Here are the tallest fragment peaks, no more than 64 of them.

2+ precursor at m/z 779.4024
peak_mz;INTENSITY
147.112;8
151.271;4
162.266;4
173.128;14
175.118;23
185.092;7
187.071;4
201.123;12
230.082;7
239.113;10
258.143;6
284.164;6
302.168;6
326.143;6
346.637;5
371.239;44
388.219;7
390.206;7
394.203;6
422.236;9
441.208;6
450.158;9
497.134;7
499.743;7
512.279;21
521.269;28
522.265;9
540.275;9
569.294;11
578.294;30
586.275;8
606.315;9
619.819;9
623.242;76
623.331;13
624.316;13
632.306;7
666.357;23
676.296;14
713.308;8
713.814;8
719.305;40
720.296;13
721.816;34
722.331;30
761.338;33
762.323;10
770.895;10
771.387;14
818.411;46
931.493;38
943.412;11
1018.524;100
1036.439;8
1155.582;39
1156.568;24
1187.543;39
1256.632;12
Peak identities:
m/z 175.12: y1 +R
m/z 390.21: y3 +QS
m/z 818.41: y7
m/z 931.49: y8 +I
m/z 1018.52: y9 +S
m/z 1155.58: y10 +H
m/z 578.29: y10^2+
m/z 1256.63: y11 +T
m/z 201.12: b2 +SL
m/z 302.17: b3 +T
m/z 540.28: b5 +TH
m/z 569.29: y10-H2O^2+
m/z 619.82: y11-H2O^2+
m/z 522.27: b5-H2O
m/z 173.13: a2
m/z 512.28: a5
m/z 326.14: internal-THS
Proposed peptide: SLTTHSISNVQQSR, probability 0.99
Formula: C63H108N22O24
Share of listed intensity explained: 38%
Backbone bonds with an ion: 8 of 13
Precursor neutral mass: 1556.790 Da

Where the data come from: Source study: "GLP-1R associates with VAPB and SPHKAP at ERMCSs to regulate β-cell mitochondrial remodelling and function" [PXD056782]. Species sampled: Rattus norvegicus. The sample: material: beta cell line (insulinoma cells); extract: anti-FLAG co-immunoprecipitate, on-bead tryptic digest. The sample was digested using trypsin. MS instrument: Q Exactive | fragmentation: HCD.